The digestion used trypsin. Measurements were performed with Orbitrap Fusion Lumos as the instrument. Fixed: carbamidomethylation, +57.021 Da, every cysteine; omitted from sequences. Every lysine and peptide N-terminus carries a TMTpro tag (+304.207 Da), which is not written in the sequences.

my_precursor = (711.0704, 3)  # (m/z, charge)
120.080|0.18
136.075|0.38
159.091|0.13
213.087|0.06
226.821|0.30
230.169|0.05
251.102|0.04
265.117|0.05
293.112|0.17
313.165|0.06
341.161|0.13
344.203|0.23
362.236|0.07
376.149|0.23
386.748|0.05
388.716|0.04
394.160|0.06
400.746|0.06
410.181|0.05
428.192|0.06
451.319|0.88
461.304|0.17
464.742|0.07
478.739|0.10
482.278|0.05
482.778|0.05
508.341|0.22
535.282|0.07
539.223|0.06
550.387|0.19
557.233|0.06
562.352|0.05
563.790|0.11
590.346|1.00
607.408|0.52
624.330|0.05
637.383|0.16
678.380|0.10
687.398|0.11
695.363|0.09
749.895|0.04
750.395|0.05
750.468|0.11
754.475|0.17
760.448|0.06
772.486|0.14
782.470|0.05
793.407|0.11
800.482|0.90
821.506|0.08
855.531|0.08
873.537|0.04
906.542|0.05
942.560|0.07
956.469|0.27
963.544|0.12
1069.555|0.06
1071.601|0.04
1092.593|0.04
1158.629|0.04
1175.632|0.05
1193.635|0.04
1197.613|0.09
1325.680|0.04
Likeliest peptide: EIMN(deam)YIGALALEGK
P(correct): 0.99
Also possible: none in contention
Formula: C84[13C]14H161N17[15N]4O28S | Calculated mass: 2130.1892 Da | Bonds covered: 10 of 13 | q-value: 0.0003 | Protein's organism: Bdellovibrio bacteriovorus | Neutral mass: 2130.189 Da | Order taken from the database: E1-M3, G7-A8
Peak identities: 451.319 -> y1, 136.075 -> immonium Y, 956.469 -> b5, 508.341 -> y2, 637.383 -> y3, 750.468 -> y4, 793.407 -> b4, 678.380 -> b3, 1197.613 -> b8, 821.506 -> y5, 1069.555 -> b6